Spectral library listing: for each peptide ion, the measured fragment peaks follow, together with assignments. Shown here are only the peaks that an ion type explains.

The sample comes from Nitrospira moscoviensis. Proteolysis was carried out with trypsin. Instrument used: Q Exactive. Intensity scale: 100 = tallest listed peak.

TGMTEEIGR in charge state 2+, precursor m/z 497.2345
BEGIN PEAKS
74.060 -- 44 a1
84.045 -- 10 imm. E-H2O
86.096 -- 29 imm. L/I
102.055 -- 8 imm. E
104.053 -- 100 imm. M
112.086 -- 7 imm. R-NH3
131.081 -- 15 a2
158.092 -- 9 y1-NH3
159.075 -- 26 b2
175.118 -- 26 y1
215.112 -- 7 y2-NH3
232.139 -- 11 y2
345.221 -- 16 y3
360.137 -- 9 internal-TEE
474.263 -- 18 y4
603.309 -- 26 y5
704.352 -- 54 y6
835.391 -- 12 y7
END PEAKS
Certainty: 99%

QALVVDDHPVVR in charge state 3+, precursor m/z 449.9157
BEGIN PEAKS
101.071 -- 11 a1
110.071 -- 81 imm. H
112.087 -- 15 imm. R-NH3
175.118 -- 52 y1
182.092 -- 26 b2-H2O
225.096 -- 11 internal-DH-CO
235.657 -- 13 y4 2+
253.092 -- 13 internal-DH
274.185 -- 12 y2
295.175 -- 15 b3-H2O
304.186 -- 11 y5 2+
394.241 -- 15 b4-H2O
419.206 -- 16 y7 2+
468.743 -- 26 y8 2+
470.306 -- 100 y4
607.362 -- 27 y5
723.365 -- 15 b7-H2O
837.413 -- 11 y7
936.477 -- 16 y8
END PEAKS
Certainty: 99%

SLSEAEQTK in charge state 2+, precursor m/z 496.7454
BEGIN PEAKS
84.081 -- 2 imm. K-NH3
86.097 -- 25 imm. L/I
101.071 -- 2 imm. Q
102.055 -- 1 imm. E
129.102 -- 4 y1-H2O
130.085 -- 2 y1-NH3
147.112 -- 3 y1
173.128 -- 100 a2
189.086 -- 5 internal-SE-CO
199.071 -- 1 internal-SE-H2O
201.086 -- 4 internal-EA
201.122 -- 18 b2
212.102 -- 1 internal-QT-H2O
217.081 -- 7 internal-SE
230.111 -- 2 internal-QT
240.097 -- 1 internal-EQ-H2O
248.159 -- 6 y2
258.107 -- 1 internal-EQ
288.117 -- 5 internal-SEA
288.155 -- 2 b3
329.143 -- 2 internal-AEQ
358.206 -- 4 y3-H2O
359.189 -- 4 y3-NH3
376.217 -- 4 y3
417.158 -- 3 internal-SEAE
430.192 -- 2 internal-AEQT
487.251 -- 2 y4-H2O
505.259 -- 4 y4
576.296 -- 12 y5
705.336 -- 4 y6
774.357 -- 2 y7-H2O
792.369 -- 20 y7
END PEAKS
Certainty: 99%

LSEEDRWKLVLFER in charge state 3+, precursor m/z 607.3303
BEGIN PEAKS
159.092 -- 17 imm. W
173.129 -- 67 a2
175.120 -- 100 y1
183.113 -- 19 b2-H2O
185.165 -- 25 internal-LV-CO
201.124 -- 44 b2
213.160 -- 16 internal-LV
217.082 -- 15 internal-SE
451.230 -- 32 y3
564.315 -- 75 y4
623.881 -- 26 y9 2+
663.384 -- 68 y5
681.391 -- 19 y10 2+
745.911 -- 19 y11 2+
776.469 -- 47 y6
810.431 -- 40 y12 2+
844.946 -- 16 y13-H2O 2+
845.430 -- 25 y13-NH3 2+
853.947 -- 91 y13 2+
1044.512 -- 19 b8
END PEAKS
Certainty: 99%